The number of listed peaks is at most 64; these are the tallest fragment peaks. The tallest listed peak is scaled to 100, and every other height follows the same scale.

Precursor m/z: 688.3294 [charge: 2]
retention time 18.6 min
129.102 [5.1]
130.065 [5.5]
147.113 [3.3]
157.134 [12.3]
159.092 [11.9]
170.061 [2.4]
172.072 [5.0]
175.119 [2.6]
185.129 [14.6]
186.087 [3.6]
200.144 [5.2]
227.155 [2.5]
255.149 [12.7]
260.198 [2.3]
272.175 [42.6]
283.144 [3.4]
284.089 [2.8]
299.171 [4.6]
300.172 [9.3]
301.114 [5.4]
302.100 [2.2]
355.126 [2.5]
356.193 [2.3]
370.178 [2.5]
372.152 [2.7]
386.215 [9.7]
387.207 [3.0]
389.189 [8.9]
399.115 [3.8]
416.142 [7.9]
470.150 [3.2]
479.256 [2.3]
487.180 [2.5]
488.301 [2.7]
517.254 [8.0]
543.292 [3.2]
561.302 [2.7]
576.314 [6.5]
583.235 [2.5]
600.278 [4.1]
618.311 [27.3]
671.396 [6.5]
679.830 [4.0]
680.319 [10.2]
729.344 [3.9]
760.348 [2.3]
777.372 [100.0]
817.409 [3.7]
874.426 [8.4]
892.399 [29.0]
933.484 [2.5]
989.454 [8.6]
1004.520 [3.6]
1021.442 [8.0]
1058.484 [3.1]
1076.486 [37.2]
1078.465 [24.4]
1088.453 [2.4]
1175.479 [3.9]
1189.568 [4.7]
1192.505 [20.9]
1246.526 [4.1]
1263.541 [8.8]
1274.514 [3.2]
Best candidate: WLSN(deam)GAQPSDTAK
Est. probability: 99%
Not ruled out: none close
PTMs: deamidation on N4 | Chemical formula: C59H90N16O22 | Monoisotopic mass: 1374.6416 Da | Explained intensity: 31% | Bond coverage: 7 of 12 | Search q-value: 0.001 | Measured neutral mass: 1374.644 Da | Residues whose order the peaks leave open: A6-Q7, P8-A12
Fragment annotation: y1-H2O at 129.102 | y1 at 147.113 | immonium W at 159.092 | a2 at 272.175 | b2 at 300.172 | int. N(deam)GAQ at 372.152 | b3 at 387.207 | y6 at 618.311 | y7-NH3 at 729.344 | y8 at 817.409 | y9 at 874.426 | y10 at 989.454 | y11-H2O at 1058.484 | y11 at 1076.486 | y12 at 1189.568

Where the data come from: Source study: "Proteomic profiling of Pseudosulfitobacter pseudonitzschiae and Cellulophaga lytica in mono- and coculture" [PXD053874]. Species listed for the study: Cellulophaga lytica and Pseudosulfitobacter pseudonitzschiae. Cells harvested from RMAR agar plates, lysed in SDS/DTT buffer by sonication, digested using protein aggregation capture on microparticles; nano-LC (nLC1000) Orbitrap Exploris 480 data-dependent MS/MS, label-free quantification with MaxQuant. Sample conditions: material: cells from agar colonies; medium: RMAR agar (1.2% agar). Proteins were cut into peptides with trypsin. Setup: Orbitrap Exploris 480, HCD.